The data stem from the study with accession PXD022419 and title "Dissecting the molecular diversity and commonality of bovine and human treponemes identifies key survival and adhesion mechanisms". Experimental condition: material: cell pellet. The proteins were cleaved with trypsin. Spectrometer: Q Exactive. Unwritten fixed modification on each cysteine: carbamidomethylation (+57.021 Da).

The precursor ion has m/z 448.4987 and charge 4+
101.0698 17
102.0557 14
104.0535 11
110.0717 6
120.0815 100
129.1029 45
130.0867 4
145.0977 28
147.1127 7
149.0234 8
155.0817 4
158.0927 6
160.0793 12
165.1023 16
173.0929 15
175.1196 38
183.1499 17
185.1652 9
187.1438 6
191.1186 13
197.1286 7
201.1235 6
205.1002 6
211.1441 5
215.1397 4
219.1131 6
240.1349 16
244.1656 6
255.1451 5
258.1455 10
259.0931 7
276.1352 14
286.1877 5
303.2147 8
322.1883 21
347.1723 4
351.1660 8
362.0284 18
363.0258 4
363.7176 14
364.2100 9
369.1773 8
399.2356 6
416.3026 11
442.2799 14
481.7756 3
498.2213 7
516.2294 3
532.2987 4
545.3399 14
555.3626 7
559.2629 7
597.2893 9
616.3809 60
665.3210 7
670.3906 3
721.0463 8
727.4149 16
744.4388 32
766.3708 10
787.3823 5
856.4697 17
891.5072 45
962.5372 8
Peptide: EKEEVITAFQAELKR 99%
Mods: none; Elemental formula: C79H131N21O26; Theoretical neutral mass: 1789.9574 Da; Matched intensity: 65%; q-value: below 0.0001; Neutral mass: 1789.966 Da
Identified fragments: 101.0698: imm(Q), 102.0557: a1, 120.0815: imm(F), 145.0977: internal TA-CO, 155.0817: internal TA-H2O, 158.0927: y1-NH3, 173.0929: internal TA, 175.1196: y1, 187.1438: internal IT-CO, 191.1186: internal AF-CO, 197.1286: internal IT-H2O, 215.1397: internal IT, 219.1131: internal AF, 240.1349: b2-H2O, 258.1455: b2, 259.0931: internal EE, 276.1352: internal FQ, 286.1877: y2-NH3, 303.2147: y2, 347.1723: internal AFQ, 363.7176: y6-H2O++, 364.2100: y6-NH3++, 369.1773: b3-H2O, 416.3026: y3, 481.7756: y8++, 498.2213: b4-H2O, 516.2294: b4, 532.2987: y9++, 545.3399: y4, 597.2893: b5-H2O, 616.3809: y5, 727.4149: y6-NH3, 744.4388: y6, 891.5072: y7, 962.5372: y8